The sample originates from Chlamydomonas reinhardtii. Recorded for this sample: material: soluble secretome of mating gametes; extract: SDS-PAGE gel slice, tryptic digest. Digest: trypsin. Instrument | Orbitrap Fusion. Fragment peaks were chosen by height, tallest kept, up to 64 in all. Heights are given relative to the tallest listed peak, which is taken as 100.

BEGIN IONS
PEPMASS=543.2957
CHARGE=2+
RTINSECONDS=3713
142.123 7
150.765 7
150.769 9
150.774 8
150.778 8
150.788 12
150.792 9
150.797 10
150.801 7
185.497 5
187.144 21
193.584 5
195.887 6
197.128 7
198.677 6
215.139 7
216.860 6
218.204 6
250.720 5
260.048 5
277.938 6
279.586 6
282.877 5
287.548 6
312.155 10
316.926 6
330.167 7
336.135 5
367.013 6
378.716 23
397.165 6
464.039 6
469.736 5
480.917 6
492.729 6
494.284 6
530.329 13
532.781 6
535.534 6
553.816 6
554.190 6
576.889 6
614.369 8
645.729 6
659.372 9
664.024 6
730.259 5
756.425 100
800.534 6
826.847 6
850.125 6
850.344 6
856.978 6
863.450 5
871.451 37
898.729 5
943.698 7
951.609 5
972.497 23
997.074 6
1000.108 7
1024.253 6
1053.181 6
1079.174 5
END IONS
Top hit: ITDPEILER
Conf.: firm
Other candidates: none
Calculated mass: 1084.5764 Da
Precursor mass error: +0.4 ppm
Intensity explained: 44%
Bonds covered: 5 of 8
Organism: Chlamydomonas reinhardtii
Precursor neutral mass: 1084.577 Da
Stretches of unproven order: I6-R9
Fragment ions: 530.33 -> y4, 659.37 -> y5, 756.43 -> y6, 378.72 -> y6++, 871.45 -> y7, 972.50 -> y8, 215.14 -> b2, 330.17 -> b3, 197.13 -> b2-H2O, 312.16 -> b3-H2O, 187.14 -> a2